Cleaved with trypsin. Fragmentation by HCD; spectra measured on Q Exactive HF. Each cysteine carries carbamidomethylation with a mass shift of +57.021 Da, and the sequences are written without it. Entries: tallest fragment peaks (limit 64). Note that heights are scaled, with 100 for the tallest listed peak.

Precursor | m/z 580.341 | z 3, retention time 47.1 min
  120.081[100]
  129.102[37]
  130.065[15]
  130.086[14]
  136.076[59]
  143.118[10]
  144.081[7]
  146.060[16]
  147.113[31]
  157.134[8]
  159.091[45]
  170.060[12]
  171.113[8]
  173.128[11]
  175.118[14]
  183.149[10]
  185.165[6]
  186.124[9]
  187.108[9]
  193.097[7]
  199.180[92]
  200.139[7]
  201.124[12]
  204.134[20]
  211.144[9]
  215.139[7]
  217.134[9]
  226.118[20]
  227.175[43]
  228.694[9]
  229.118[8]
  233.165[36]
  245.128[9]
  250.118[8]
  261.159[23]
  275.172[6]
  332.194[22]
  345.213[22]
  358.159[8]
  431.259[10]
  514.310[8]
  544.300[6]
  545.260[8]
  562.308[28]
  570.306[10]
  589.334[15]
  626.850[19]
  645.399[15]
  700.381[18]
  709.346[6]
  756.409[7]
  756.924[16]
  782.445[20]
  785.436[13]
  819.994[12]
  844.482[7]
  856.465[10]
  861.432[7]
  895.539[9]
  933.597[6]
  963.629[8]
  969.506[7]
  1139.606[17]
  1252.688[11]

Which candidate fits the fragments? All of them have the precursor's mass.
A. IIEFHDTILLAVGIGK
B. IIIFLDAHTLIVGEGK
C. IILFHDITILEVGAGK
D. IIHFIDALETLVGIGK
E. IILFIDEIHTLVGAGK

Best fit: E
Match counts for b and y ions: 5 for A, 9 for B, 10 for C, 4 for D and 16 for E.

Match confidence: 99%
Annotated peaks:
147.113  y1+
204.134  y2+
275.172  y3+
332.194  y4+
431.259  y5+
645.399  y7+
782.445  y8+
895.539  y9+
1139.606  y11+
570.306  y11++
1252.688  y12+
626.850  y12++
700.381  y13++
756.924  y14++
227.175  b2+
844.482  b7+
129.102  y1-H2O+
130.086  y1-NH3+
186.124  y2-H2O+
187.108  y2-NH3+
589.334  b10-H2O++
199.180  a2+
201.124  int ID-CO
215.139  int TL
229.118  int ID
233.165  int LF-CO
261.159  int LF
358.159  int IDE
120.081  imm(F)